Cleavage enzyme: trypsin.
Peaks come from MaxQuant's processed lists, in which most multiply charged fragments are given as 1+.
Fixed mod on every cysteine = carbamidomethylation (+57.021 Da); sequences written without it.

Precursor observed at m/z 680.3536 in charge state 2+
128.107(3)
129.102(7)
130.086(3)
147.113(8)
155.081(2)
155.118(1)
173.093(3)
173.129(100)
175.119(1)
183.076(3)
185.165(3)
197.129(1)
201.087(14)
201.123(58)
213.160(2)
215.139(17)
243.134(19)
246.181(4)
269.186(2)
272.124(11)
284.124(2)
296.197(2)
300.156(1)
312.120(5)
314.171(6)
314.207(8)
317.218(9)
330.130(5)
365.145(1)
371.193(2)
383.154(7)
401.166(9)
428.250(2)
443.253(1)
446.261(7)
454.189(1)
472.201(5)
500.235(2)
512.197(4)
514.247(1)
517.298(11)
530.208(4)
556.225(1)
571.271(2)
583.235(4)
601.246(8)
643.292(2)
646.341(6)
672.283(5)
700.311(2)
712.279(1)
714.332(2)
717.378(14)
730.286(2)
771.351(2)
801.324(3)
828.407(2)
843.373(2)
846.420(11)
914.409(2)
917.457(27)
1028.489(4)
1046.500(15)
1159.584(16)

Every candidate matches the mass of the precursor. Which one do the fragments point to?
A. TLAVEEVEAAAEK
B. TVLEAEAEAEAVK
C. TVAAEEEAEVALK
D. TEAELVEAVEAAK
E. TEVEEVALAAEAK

B, namely TVLEAEAEAEAVK. b and y ions that find a matching peak: 4 for A, 14 for B, 3 for C, 3 for D and 1 for E.

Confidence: very strong
Ions assigned:
y1-H2O 129.102
y1-NH3 130.086
y1 147.113
EA-CO internal 173.093
a2 173.129
EA-H2O internal 183.076
VL-CO internal 185.165
EA internal 201.087
b2 201.123
VL internal 213.160
LE-CO internal 215.139
LE internal 243.134
y2 246.181
AEA internal 272.124
b3-H2O 296.197
EAV internal 300.156
EAE-H2O internal 312.120
LEA internal 314.171
b3 314.207
y3 317.218
EAE internal 330.130
AEAV internal 371.193
EAEA internal 401.166
y4-H2O 428.250
b4 443.253
y4 446.261
y5 517.298
y6 646.341
y7 717.378
y8-H2O 828.407
y8 846.420
y9 917.457
y10-H2O 1028.489
y10 1046.500
y11 1159.584